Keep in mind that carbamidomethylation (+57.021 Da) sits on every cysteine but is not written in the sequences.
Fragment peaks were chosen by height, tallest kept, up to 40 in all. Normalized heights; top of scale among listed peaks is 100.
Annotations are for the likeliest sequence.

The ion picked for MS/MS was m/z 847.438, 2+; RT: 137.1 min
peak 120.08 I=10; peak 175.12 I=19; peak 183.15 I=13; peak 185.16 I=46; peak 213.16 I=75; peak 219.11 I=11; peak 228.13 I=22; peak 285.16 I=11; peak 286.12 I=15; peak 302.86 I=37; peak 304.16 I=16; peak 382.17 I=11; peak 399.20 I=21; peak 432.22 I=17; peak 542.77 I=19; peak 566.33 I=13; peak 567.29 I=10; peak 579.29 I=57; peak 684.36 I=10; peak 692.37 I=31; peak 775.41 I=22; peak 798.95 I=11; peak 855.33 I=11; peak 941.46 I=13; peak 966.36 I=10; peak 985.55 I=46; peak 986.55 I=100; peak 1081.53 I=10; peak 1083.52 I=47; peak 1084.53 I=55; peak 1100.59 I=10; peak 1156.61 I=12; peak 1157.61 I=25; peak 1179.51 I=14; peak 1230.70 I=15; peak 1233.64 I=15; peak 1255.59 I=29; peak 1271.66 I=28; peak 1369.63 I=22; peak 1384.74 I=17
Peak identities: y1 175.12, y2 304.16, y3 432.22, y4 579.29, y5 692.37, y8 1083.52, b2 213.16, y6-H3PO4 775.41, y8-H3PO4 985.55, y10-H3PO4 1156.61, a2 185.16, int(IN) 228.13, int(ING) 285.16, int(NGN) 286.12, int(INGN) 399.20, Imm-F 120.08, y8+i 1084.53
Shortlist:
1. LVINGNPIT[Phospho]IFQER (99%)
Modifications: phosphorylation on T9; Formula: C73H121N20O24P; Share of listed intensity explained: 54%; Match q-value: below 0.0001; Protein: Glyceraldehyde-3-phosphate dehydrogenase (GAPDH, P04406); Taxon: Homo sapiens; Observed mass: 1692.861 Da; Order taken from the database: L1-V2, I3-N6, P7-T9

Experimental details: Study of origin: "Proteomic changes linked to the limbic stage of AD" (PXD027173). Taxonomy: Homo sapiens. enzyme=trypsin. For these measurements the instrument was Q Exactive HF and fragmentation was done by HCD.